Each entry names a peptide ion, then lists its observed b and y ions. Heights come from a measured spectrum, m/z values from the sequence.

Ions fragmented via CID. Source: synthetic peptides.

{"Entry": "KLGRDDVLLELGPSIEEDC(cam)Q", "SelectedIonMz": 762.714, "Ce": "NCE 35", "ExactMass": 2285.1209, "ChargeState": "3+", "mz": [307.107, 343.185, 392.719, 422.134, 449.261, 455.309, 505.803, 551.177, 570.336, 626.867, 655.377, 680.219, 685.363, 703.904, 747.420, 784.431, 793.303, 803.962, 868.483, 880.335, 897.515, 933.004, 977.388, 990.518, 994.467, 1010.599, 1022.978, 1034.410, 1070.533, 1079.520, 1139.642, 1147.494, 1252.726, 1276.536, 1389.620, 1502.704], "I": [3, 2, 4, 3, 10, 1, 39, 4, 44, 95, 38, 13, 5, 6, 23, 3, 6, 44, 25, 5, 8, 12, 15, 38, 3, 3, 4, 42, 100, 4, 1, 14, 1, 12, 3, 1], "assignment": ["y2", "b6++", "b7++", "y3", "b8++", "b4", "b9++", "y4", "b5", "b11++", "b12++", "y5", "b6", "b13++", "b14++", "b7", "y6", "b15++", "b16++", "y7", "b8", "b17++", "y8", "b18++", "y17++", "b9", "y18++", "y9", "b19++", "y19++", "b10", "y10", "b11", "y11", "y12", "y13"]}

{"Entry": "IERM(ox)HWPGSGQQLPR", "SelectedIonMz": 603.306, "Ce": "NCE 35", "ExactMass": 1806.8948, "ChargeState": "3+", "mz": [243.134, 272.172, 273.639, 342.168, 385.256, 399.235, 421.728, 435.208, 470.254, 483.734, 512.245, 513.314, 546.270, 555.761, 563.294, 584.272, 631.823, 641.373, 648.301, 683.329, 698.394, 712.330, 768.872, 783.391, 785.426, 817.399, 842.448, 847.913, 869.409, 939.501, 1023.483, 1125.580], "I": [2, 10, 2, 9, 5, 4, 54, 65, 100, 10, 6, 9, 41, 10, 37, 15, 5, 4, 4, 44, 15, 7, 10, 6, 11, 4, 17, 4, 41, 96, 1, 2], "assignment": ["b2", "y2", "b4++", "b5++", "y3", "b3", "y8++", "b6++", "y9++", "b7++", "b8++", "y4", "b4", "b9++", "y10++", "b10++", "y11++", "y5", "b11++", "b5", "y6", "b12++", "b13++", "y13++", "y7", "b14++", "y8", "y14++", "b6", "y9", "b8", "y10"]}

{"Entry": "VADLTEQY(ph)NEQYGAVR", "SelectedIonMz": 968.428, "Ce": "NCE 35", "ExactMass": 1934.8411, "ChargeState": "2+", "mz": [274.187, 286.140, 345.224, 399.224, 402.246, 468.730, 500.271, 565.309, 629.314, 654.274, 693.368, 718.796, 757.373, 769.320, 822.410, 825.862, 883.375, 918.894, 936.453, 1000.402, 1114.445, 1179.483, 1243.488, 1307.542, 1371.546, 1436.584, 1534.610, 1537.632, 1591.631, 1662.668, 1761.737], "I": [2, 4, 4, 3, 37, 1, 7, 68, 13, 3, 41, 4, 17, 16, 28, 26, 19, 28, 100, 18, 10, 61, 23, 42, 33, 17, 34, 37, 5, 14, 22], "assignment": ["y2", "b3", "y3", "b4", "y4", "y8++", "b5", "y5", "b6", "y10++", "y6", "y11++", "b7", "y12++", "y7", "y13++", "y14++", "y15++", "y8", "b8", "b9", "y9", "b10", "y10", "b11", "y11", "b12", "y12", "b13", "b14", "b15"]}

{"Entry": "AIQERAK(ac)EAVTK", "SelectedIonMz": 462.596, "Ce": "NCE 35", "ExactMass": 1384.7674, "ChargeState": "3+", "mz": [185.128, 313.187, 420.240, 442.230, 472.780, 537.301, 547.309, 601.330], "I": [7, 2, 2, 1, 2, 14, 2, 100], "assignment": ["b2", "b3", "b7++", "b4", "y8++", "y9++", "y5", "y10++"]}

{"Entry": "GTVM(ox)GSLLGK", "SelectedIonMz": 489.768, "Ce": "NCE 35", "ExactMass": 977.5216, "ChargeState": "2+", "mz": [147.113, 159.076, 204.134, 258.145, 287.682, 317.218, 361.199, 405.180, 410.733, 430.302, 461.257, 462.202, 517.334, 549.234, 574.356, 662.318, 721.391, 775.402, 820.460, 832.423], "I": [2, 3, 29, 3, 2, 16, 3, 14, 100, 7, 15, 7, 6, 3, 50, 7, 58, 30, 13, 5], "assignment": ["y1", "b2", "y2", "b3", "y6++", "y3", "y7++", "b4", "y8++", "y4", "y9++", "b5", "y5", "b6", "y6", "b7", "y7", "b8", "y8", "b9"]}

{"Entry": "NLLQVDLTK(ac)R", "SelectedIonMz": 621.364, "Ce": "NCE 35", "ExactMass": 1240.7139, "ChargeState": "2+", "mz": [228.134, 341.218, 345.224, 446.272, 451.259, 469.277, 507.801, 534.308, 559.356, 564.343, 568.345, 674.383, 683.372, 773.452, 796.456, 897.504, 901.510, 1014.594, 1067.609], "I": [19, 53, 15, 30, 4, 19, 48, 4, 16, 5, 39, 74, 9, 77, 13, 8, 100, 52, 7], "assignment": ["b2", "b3", "y2", "y3", "y7++", "b4", "y8++", "b9++", "y4", "y9++", "b5", "y5", "b6", "y6", "b7", "b8", "y7", "y8", "b9"]}

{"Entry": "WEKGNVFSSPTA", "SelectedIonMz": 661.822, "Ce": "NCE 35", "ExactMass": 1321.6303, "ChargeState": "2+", "mz": [191.103, 288.155, 316.129, 357.682, 375.187, 431.216, 444.224, 462.219, 501.246, 504.261, 518.248, 566.775, 568.783, 609.288, 615.289, 617.299, 708.356, 714.357, 822.399, 861.425, 879.421, 948.457, 1007.516, 1035.489, 1136.558], "I": [2, 66, 9, 10, 24, 2, 13, 11, 4, 1, 2, 5, 3, 81, 11, 13, 9, 78, 1, 61, 8, 46, 22, 100, 2], "assignment": ["y2", "y3", "b2", "b6++", "y4", "b7++", "b3", "y5", "b4", "y10++", "b9++", "b10++", "y11++", "y6", "b5", "b11++", "y7", "b6", "y8", "b7", "y9", "b8", "y10", "b9", "y11"]}

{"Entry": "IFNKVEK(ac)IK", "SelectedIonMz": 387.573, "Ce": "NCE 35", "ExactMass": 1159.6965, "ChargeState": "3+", "mz": [261.160, 430.302, 450.779, 524.313, 559.345, 658.413], "I": [7, 2, 69, 100, 3, 3], "assignment": ["b2", "y3", "y7++", "y8++", "y4", "y5"]}